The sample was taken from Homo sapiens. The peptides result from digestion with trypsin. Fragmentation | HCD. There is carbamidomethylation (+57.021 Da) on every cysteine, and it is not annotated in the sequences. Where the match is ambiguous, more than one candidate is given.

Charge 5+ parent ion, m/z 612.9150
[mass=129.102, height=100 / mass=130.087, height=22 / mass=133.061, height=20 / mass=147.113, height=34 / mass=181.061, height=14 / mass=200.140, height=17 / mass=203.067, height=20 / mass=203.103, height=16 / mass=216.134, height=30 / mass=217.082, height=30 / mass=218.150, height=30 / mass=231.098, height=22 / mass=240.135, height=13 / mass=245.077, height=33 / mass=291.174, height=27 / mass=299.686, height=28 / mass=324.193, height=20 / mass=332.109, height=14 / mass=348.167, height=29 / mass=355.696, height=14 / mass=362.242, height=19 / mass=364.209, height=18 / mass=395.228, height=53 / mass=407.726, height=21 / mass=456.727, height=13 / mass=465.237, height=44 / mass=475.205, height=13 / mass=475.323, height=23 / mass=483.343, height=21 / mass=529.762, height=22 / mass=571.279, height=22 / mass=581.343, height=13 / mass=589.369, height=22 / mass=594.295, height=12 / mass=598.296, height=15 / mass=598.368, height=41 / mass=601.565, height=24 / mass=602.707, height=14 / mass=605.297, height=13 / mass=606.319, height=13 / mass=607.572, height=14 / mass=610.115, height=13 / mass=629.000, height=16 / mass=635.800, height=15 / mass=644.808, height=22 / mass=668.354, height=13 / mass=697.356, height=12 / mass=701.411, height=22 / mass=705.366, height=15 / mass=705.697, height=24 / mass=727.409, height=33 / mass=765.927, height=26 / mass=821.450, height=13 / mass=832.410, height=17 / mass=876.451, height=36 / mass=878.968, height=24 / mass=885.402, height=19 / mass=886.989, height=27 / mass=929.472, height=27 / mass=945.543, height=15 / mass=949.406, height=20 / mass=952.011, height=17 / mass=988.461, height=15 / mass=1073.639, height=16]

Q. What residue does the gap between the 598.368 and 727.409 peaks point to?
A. The two peaks differ by 129.041; this matches glutamate (E), residue mass 129.043.

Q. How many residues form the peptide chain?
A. Residues: 26.

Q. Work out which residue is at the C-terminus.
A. K (lysine).

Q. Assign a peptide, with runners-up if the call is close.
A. KRVVDESDETENQEEKAKENLNLSKK - 0.99

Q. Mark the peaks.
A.
mz,ion
129.10,y1-H2O
130.09,y1-NH3
147.11,y1
200.14,int(KA)
203.07,int(SD)
203.10,int(ET-CO)
216.13,int(SK)
217.08,int(ES)
231.10,int(ET)
245.08,int(DE)
291.17,b5-NH3++
299.69,b5++
332.11,int(DES)
355.70,b6-NH3++
362.24,y3
364.21,b6++
407.73,b7++
456.73,b8-NH3++
465.24,b8++
475.32,y4
483.34,b4
529.76,b9++
571.28,b10-H2O++
581.34,b5-NH3
589.37,y5
598.37,b5
635.80,b11-H2O++
644.81,b11++
668.35,y17+++
701.41,y12++
727.41,b6
765.93,y13++
821.45,y14-NH3++
886.99,y15++
929.47,b8
945.54,y8
1073.64,y9

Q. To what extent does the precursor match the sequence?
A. The theoretical m/z is 612.9147, which gives an error of +0.5 ppm.